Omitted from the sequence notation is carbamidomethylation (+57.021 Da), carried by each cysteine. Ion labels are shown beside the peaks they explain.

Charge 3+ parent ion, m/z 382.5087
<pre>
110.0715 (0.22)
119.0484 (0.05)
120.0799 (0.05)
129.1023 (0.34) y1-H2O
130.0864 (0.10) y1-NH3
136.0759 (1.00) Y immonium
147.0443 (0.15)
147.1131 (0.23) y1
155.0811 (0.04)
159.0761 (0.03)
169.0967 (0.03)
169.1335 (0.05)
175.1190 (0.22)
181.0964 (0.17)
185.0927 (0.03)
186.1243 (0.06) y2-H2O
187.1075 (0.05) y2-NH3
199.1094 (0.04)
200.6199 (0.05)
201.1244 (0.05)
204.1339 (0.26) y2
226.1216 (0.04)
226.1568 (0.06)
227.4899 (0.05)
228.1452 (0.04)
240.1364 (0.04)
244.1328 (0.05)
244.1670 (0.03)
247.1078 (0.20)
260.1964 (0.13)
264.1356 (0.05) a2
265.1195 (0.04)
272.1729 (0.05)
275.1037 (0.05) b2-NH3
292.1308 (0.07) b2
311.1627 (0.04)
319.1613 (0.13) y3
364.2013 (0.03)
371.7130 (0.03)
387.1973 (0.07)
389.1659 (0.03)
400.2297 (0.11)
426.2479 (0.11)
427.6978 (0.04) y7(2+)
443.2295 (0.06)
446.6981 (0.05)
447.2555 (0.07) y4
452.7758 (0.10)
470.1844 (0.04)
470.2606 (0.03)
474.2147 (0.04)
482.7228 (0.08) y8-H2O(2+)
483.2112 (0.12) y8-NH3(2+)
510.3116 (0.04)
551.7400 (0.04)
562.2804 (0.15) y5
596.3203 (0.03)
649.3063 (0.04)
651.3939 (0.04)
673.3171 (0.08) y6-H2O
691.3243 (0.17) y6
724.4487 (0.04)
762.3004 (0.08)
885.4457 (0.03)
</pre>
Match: YQYEDKDGK [99%]
Modified residues: none
Molecular formula: C50H72N12O19
Precursor mass error: +0.5 ppm
Matched intensity: 50%
Backbone bonds with an ion: 7 of 8
Residues whose order the peaks leave open: Y1-Q2

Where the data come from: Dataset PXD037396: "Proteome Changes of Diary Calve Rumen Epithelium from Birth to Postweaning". The sample is from Bos taurus. The enzyme used for digestion was trypsin. These are HCD spectra acquired on Q Exactive HF.